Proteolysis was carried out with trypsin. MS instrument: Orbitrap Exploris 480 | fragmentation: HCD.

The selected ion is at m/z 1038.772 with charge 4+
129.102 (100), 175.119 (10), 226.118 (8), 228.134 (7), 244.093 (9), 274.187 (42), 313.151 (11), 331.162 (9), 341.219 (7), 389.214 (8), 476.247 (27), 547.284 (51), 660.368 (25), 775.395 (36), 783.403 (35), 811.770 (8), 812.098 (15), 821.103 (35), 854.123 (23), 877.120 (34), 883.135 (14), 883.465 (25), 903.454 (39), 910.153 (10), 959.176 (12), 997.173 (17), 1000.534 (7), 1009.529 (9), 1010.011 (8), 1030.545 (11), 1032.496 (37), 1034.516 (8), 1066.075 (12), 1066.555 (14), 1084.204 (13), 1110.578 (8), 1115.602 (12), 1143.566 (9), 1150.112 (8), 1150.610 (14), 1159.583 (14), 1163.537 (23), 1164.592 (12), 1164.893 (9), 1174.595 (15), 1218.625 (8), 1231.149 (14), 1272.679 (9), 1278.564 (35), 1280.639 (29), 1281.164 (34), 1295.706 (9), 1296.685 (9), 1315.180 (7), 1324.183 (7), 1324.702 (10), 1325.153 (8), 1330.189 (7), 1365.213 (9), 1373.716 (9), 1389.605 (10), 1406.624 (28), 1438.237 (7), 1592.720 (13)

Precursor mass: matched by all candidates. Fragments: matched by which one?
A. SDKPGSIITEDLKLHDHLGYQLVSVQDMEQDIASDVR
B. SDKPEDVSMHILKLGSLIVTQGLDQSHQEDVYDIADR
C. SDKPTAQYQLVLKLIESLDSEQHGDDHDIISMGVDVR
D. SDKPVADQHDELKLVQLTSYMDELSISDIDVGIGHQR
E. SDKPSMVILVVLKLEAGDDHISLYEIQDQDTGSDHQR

Best fit: A

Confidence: secure, 99%
Ions assigned: 175.119 = y1, 228.134 = internal-VQ, 244.093 = internal-QD, 274.187 = y2, 313.151 = b3-18, 331.162 = b3, 341.219 = internal-QLV, 389.214 = y3, 476.247 = y4, 547.284 = y5, 660.368 = y6, 775.395 = y7, 783.403 = b21^3+, 821.103 = b22^3+, 854.123 = b23^3+, 883.135 = b24^3+, 883.465 = b24^3+ iso1, 903.454 = y8, 997.173 = b27^3+, 1000.534 = b18^2+, 1032.496 = y9, 1034.516 = prec-17^4+, 1110.578 = b20^2+, 1143.566 = b11, 1163.537 = y10, 1164.893 = b31^3+, 1174.595 = b21^2+, 1231.149 = b22^2+, 1278.564 = y11, 1315.180 = b24-18^2+, 1324.183 = b24^2+, 1365.213 = b25-17^2+, 1373.716 = b25^2+, 1389.605 = y12-17, 1406.624 = y12, 1592.720 = y14